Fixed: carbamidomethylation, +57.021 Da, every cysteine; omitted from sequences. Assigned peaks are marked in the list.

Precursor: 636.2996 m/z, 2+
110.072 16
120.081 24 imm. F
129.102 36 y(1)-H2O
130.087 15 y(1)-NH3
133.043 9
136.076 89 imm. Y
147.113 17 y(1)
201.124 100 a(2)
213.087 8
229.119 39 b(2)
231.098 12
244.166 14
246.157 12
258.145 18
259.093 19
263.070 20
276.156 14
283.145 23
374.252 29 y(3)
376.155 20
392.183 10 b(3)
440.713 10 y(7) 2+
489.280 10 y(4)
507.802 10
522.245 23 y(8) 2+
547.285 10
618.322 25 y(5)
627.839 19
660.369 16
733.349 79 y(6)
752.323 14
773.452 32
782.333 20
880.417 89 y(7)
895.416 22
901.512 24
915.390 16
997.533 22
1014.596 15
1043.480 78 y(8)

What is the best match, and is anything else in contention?
DIYFN[Deamidated]EDARK 99%

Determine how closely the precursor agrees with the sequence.
Using the theoretical m/z of 636.2988, one obtains an error of +1.3 ppm.

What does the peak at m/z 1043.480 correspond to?
mz=1043.480; ion=y(8); description=the last 8 residues (YFNEDARK), charge 1+

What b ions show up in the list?
b2 and b3.